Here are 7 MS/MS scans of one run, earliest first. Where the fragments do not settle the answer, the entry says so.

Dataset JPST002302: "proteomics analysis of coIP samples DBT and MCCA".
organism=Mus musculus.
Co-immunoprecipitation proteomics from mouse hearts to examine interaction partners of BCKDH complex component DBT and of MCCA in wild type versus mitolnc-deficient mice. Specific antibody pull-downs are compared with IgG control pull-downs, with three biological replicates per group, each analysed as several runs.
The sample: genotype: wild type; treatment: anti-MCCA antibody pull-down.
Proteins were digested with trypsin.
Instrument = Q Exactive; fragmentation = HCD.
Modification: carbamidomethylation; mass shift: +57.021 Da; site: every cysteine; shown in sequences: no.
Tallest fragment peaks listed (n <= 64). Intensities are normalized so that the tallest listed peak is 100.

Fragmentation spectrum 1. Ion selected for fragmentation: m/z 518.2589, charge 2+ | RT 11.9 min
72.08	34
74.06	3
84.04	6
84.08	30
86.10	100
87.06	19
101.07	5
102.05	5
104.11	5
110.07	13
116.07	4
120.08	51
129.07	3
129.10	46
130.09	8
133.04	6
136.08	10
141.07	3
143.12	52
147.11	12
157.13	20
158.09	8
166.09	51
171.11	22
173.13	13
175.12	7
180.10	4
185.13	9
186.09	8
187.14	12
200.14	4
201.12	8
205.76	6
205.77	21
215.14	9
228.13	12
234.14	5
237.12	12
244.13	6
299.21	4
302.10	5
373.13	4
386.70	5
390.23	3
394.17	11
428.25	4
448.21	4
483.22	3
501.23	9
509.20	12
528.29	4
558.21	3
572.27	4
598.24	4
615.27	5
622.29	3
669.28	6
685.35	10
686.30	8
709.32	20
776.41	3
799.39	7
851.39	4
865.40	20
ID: IAKDEGANAF (uncertain)
Fragment matches:
72.08	34	?
74.06	3	?
84.04	6	immonium E-H2O
84.08	30	immonium K-NH3
86.10	100	immonium L/I
87.06	19	immonium N
101.07	5	?
102.05	5	immonium E
104.11	5	?
110.07	13	?
116.07	4	?
120.08	51	immonium F
129.07	3	?
129.10	46	?
130.09	8	?
133.04	6	?
136.08	10	?
141.07	3	?
143.12	52	?
147.11	12	?
157.13	20	a2
158.09	8	?
166.09	51	y1
171.11	22	?
173.13	13	?
175.12	7	?
180.10	4	?
185.13	9	b2
186.09	8	?
187.14	12	?
200.14	4	?
201.12	8	?
205.76	6	?
205.77	21	?
215.14	9	?
228.13	12	?
234.14	5	?
237.12	12	y2
244.13	6	?
299.21	4	?
302.10	5	internal-DEG
373.13	4	internal-DEGA
386.70	5	?
390.23	3	?
394.17	11	?
428.25	4	b4
448.21	4	?
483.22	3	?
501.23	9	?
509.20	12	?
528.29	4	?
558.21	3	?
572.27	4	?
598.24	4	?
615.27	5	?
622.29	3	?
669.28	6	?
685.35	10	b7
686.30	8	?
709.32	20	?
776.41	3	?
799.39	7	b8
851.39	4	y8
865.40	20	?

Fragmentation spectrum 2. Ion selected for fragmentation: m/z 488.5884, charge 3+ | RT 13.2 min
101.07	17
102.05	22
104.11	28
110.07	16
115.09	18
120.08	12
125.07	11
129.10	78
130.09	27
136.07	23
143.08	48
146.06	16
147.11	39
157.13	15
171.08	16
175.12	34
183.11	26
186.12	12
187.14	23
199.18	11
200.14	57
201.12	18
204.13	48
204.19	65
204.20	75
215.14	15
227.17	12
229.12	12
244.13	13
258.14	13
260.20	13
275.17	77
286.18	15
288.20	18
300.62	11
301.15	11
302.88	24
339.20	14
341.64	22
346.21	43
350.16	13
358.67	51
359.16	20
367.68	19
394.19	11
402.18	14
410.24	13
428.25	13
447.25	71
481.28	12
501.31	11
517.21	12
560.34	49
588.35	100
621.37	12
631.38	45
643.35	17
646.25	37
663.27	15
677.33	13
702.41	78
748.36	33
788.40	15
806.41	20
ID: QM[Dioxidation]KNEVAALTAAGK (uncertain)
Fragment matches:
101.07	17	a1
102.05	22	immonium E
104.11	28	?
110.07	16	?
115.09	18	?
120.08	12	?
125.07	11	?
129.10	78	y1-H2O
130.09	27	y1-NH3
136.07	23	?
143.08	48	?
146.06	16	?
147.11	39	y1
157.13	15	?
171.08	16	?
175.12	34	?
183.11	26	?
186.12	12	y2-H2O
187.14	23	?
199.18	11	?
200.14	57	?
201.12	18	?
204.13	48	y2
204.19	65	?
204.20	75	?
215.14	15	?
227.17	12	?
229.12	12	?
244.13	13	internal-TAA
258.14	13	y3-NH3
260.20	13	?
275.17	77	y3
286.18	15	internal-ALT
288.20	18	?
300.62	11	?
301.15	11	internal-TAAG
302.88	24	?
339.20	14	?
341.64	22	?
346.21	43	y4
350.16	13	?
358.67	51	?
359.16	20	?
367.68	19	?
394.19	11	?
402.18	14	b3-H2O
410.24	13	?
428.25	13	?
447.25	71	y5
481.28	12	?
501.31	11	?
517.21	12	b4-NH3
560.34	49	y6
588.35	100	?
621.37	12	?
631.38	45	y7
643.35	17	?
646.25	37	b5-NH3
663.27	15	b5
677.33	13	?
702.41	78	y8
748.36	33	?
788.40	15	?
806.41	20	?

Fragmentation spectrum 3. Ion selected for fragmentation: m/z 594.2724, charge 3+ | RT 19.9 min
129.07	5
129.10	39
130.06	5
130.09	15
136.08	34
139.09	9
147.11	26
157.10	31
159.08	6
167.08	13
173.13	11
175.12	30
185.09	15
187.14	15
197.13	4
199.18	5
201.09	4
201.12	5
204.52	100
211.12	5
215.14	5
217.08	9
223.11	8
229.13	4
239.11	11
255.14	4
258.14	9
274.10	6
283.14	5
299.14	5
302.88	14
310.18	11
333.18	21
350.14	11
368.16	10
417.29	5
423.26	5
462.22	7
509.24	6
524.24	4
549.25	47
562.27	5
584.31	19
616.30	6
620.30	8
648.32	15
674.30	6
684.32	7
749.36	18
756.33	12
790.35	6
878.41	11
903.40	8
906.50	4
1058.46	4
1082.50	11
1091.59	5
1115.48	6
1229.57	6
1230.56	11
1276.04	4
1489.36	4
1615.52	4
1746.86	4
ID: [Acetyl]-AAETHFGFETVSEGEK (favoured)
Fragment matches:
129.07	5	?
129.10	39	y1-H2O
130.06	5	?
130.09	15	y1-NH3
136.08	34	?
139.09	9	?
147.11	26	y1
157.10	31	a2
159.08	6	?
167.08	13	b2-H2O
173.13	11	?
175.12	30	?
185.09	15	b2
187.14	15	?
197.13	4	?
199.18	5	?
201.09	4	?
201.12	5	?
204.52	100	?
211.12	5	?
215.14	5	?
217.08	9	?
223.11	8	?
229.13	4	?
239.11	11	?
255.14	4	?
258.14	9	y2-H2O
274.10	6	internal-SEG
283.14	5	?
299.14	5	?
302.88	14	?
310.18	11	?
333.18	21	y3
350.14	11	internal-ETH-H2O
368.16	10	internal-ETH
417.29	5	?
423.26	5	?
462.22	7	y4
509.24	6	?
524.24	4	?
549.25	47	y5
562.27	5	?
584.31	19	?
616.30	6	?
620.30	8	?
648.32	15	y6
674.30	6	?
684.32	7	?
749.36	18	y7
756.33	12	b7
790.35	6	y14-NH3++
878.41	11	y8
903.40	8	b8
906.50	4	?
1058.46	4	?
1082.50	11	y10
1091.59	5	?
1115.48	6	b10-H2O
1229.57	6	y11
1230.56	11	?
1276.04	4	?
1489.36	4	?
1615.52	4	?
1746.86	4	?

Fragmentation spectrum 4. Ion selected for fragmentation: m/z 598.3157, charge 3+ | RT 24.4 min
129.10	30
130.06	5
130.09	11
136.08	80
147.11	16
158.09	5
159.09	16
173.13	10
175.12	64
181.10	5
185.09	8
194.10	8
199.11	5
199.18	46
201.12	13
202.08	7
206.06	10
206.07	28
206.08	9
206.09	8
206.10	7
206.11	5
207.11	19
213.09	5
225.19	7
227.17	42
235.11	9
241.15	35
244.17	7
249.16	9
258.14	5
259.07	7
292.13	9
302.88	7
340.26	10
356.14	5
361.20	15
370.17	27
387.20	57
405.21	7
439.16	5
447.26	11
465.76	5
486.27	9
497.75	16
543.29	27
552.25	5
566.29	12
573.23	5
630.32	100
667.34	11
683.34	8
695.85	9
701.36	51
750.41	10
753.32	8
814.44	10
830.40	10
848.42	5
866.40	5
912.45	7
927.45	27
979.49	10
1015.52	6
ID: LLIYQM[Oxidation]SNLASGVPDR (uncertain); or LLLYQM[Oxidation]SNLASGVPDR (uncertain)
Fragment matches, taking the likeliest candidate:
129.10	30	?
130.06	5	?
130.09	11	?
136.08	80	immonium Y
147.11	16	?
158.09	5	y1-NH3
159.09	16	?
173.13	10	?
175.12	64	y1
181.10	5	?
185.09	8	internal-PD-CO
194.10	8	y3++
199.11	5	?
199.18	46	a2
201.12	13	?
202.08	7	internal-SN
206.06	10	?
206.07	28	?
206.08	9	?
206.09	8	?
206.10	7	?
206.11	5	?
207.11	19	?
213.09	5	internal-PD
225.19	7	?
227.17	42	b2
235.11	9	?
241.15	35	?
244.17	7	?
249.16	9	?
258.14	5	?
259.07	7	?
292.13	9	internal-YQ
302.88	7	?
340.26	10	b3
356.14	5	?
361.20	15	?
370.17	27	y3-NH3
387.20	57	y3
405.21	7	internal-IYQ
439.16	5	internal-YQM[Oxidation]
447.26	11	?
465.76	5	?
486.27	9	y4
497.75	16	?
543.29	27	y5
552.25	5	internal-IYQM[Oxidation]
566.29	12	?
573.23	5	?
630.32	100	y6
667.34	11	?
683.34	8	y7-H2O
695.85	9	?
701.36	51	y7
750.41	10	?
753.32	8	?
814.44	10	y8
830.40	10	?
848.42	5	b7-NH3
866.40	5	?
912.45	7	?
927.45	27	?
979.49	10	b8
1015.52	6	y10

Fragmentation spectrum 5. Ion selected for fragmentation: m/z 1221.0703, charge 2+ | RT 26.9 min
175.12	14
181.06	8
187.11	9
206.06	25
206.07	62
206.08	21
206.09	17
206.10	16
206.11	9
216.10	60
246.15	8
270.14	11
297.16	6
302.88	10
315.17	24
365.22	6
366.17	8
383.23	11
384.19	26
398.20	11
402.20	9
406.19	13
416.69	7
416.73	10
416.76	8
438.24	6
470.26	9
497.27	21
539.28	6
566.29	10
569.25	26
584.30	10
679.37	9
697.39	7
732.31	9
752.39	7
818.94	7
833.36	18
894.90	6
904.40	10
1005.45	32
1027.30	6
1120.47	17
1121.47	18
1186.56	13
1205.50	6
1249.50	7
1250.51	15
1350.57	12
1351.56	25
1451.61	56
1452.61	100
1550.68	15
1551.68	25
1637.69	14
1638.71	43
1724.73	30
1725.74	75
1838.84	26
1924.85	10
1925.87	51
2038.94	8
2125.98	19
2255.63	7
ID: QFSLKLSSVTTEDTATYYCAR (probable)
PTMs: only the fixed ones | Precursor mass error: -13.1 ppm | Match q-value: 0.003
Fragment matches:
175.12	14	y1
181.06	8	?
187.11	9	?
206.06	25	?
206.07	62	?
206.08	21	?
206.09	17	?
206.10	16	?
206.11	9	?
216.10	60	?
246.15	8	y2
270.14	11	?
297.16	6	?
302.88	10	?
315.17	24	?
365.22	6	?
366.17	8	?
383.23	11	?
384.19	26	?
398.20	11	?
402.20	9	?
406.19	13	y3
416.69	7	?
416.73	10	?
416.76	8	?
438.24	6	?
470.26	9	?
497.27	21	?
539.28	6	?
566.29	10	?
569.25	26	y4
584.30	10	?
679.37	9	?
697.39	7	?
732.31	9	y5
752.39	7	?
818.94	7	?
833.36	18	y6
894.90	6	?
904.40	10	y7
1005.45	32	y8
1027.30	6	?
1120.47	17	y9
1121.47	18	y9 M+1
1186.56	13	?
1205.50	6	?
1249.50	7	y10
1250.51	15	?
1350.57	12	y11
1351.56	25	?
1451.61	56	y12
1452.61	100	?
1550.68	15	y13
1551.68	25	y13 M+1
1637.69	14	y14
1638.71	43	?
1724.73	30	y15
1725.74	75	?
1838.84	26	?
1924.85	10	?
1925.87	51	?
2038.94	8	?
2125.98	19	?
2255.63	7	?

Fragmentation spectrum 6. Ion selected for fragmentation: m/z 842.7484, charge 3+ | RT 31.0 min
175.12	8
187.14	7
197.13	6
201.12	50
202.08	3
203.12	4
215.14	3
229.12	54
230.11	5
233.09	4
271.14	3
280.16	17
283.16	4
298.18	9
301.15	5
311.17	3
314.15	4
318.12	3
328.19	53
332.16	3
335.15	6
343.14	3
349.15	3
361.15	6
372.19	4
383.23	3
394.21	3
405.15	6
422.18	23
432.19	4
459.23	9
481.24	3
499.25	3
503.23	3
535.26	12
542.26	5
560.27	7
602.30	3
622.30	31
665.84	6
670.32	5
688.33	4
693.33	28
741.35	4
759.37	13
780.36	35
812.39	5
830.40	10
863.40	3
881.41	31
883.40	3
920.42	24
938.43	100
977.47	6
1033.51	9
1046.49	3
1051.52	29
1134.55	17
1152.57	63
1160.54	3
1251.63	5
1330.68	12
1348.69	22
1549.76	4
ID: DIVMTQAAFSNPVTLGTSASISCR (favoured)
Fragment matches:
175.12	8	y1
187.14	7	internal-TL-CO
197.13	6	internal-PV
201.12	50	a2
202.08	3	internal-SN
203.12	4	?
215.14	3	internal-TL
229.12	54	b2
230.11	5	?
233.09	4	internal-MT
271.14	3	internal-QAA
280.16	17	internal-PVT-H2O
283.16	4	?
298.18	9	internal-PVT
301.15	5	internal-TQA
311.17	3	internal-NPV
314.15	4	internal-VMT-H2O
318.12	3	y2-NH3
328.19	53	b3
332.16	3	internal-VMT
335.15	6	y2
343.14	3	internal-MTQ-H2O
349.15	3	internal-FSN
361.15	6	internal-MTQ
372.19	4	internal-TQAA
383.23	3	?
394.21	3	?
405.15	6	y3-NH3
422.18	23	y3
432.19	4	internal-MTQA
459.23	9	b4
481.24	3	?
499.25	3	?
503.23	3	?
535.26	12	y4
542.26	5	b5-H2O
560.27	7	b5
602.30	3	?
622.30	31	y5
665.84	6	y13-H2O++
670.32	5	b6-H2O
688.33	4	b6
693.33	28	y6
741.35	4	b7-H2O
759.37	13	b7
780.36	35	y7
812.39	5	b8-H2O
830.40	10	b8
863.40	3	y8-H2O
881.41	31	y8
883.40	3	?
920.42	24	y9-H2O
938.43	100	y9
977.47	6	b9
1033.51	9	y10-H2O
1046.49	3	b10-H2O
1051.52	29	y10
1134.55	17	y11-H2O
1152.57	63	y11
1160.54	3	b11-H2O
1251.63	5	y12
1330.68	12	y13-H2O
1348.69	22	y13
1549.76	4	y15

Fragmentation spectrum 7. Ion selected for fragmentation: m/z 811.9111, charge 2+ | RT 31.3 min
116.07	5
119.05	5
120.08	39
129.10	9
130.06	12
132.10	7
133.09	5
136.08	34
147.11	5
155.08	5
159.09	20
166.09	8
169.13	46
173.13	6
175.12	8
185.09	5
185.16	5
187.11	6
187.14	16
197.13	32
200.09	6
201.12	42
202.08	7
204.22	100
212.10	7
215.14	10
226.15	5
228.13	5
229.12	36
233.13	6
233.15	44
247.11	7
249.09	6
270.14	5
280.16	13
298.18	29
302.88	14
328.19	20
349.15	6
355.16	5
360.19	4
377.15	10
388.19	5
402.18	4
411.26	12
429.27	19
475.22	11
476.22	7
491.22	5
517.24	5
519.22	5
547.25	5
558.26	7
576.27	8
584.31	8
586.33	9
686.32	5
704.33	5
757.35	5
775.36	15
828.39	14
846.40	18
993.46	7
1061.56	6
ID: DIVM[Oxidation]TQAAFSNPVTL (secure)
PTMs: oxidation on M4 | Precursor mass error: +3.4 ppm | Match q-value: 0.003
Fragment matches:
116.07	5	?
119.05	5	?
120.08	39	immonium F
129.10	9	?
130.06	12	?
132.10	7	y1
133.09	5	?
136.08	34	?
147.11	5	?
155.08	5	?
159.09	20	?
166.09	8	?
169.13	46	?
173.13	6	?
175.12	8	?
185.09	5	?
185.16	5	?
187.11	6	?
187.14	16	?
197.13	32	?
200.09	6	?
201.12	42	a2
202.08	7	?
204.22	100	?
212.10	7	?
215.14	10	y2-H2O
226.15	5	?
228.13	5	?
229.12	36	b2
233.13	6	?
233.15	44	y2
247.11	7	?
249.09	6	?
270.14	5	?
280.16	13	internal-PVT-H2O
298.18	29	internal-PVT
302.88	14	?
328.19	20	b3
349.15	6	internal-FSN
355.16	5	?
360.19	4	internal-IVM[Oxidation]
377.15	10	internal-M[Oxidation]TQ
388.19	5	?
402.18	4	?
411.26	12	y4-H2O
429.27	19	y4
475.22	11	b4
476.22	7	internal-VM[Oxidation]TQ
491.22	5	?
517.24	5	?
519.22	5	?
547.25	5	?
558.26	7	b5-H2O
576.27	8	b5
584.31	8	?
586.33	9	?
686.32	5	b6-H2O
704.33	5	b6
757.35	5	b7-H2O
775.36	15	b7
828.39	14	b8-H2O
846.40	18	b8
993.46	7	b9
1061.56	6	?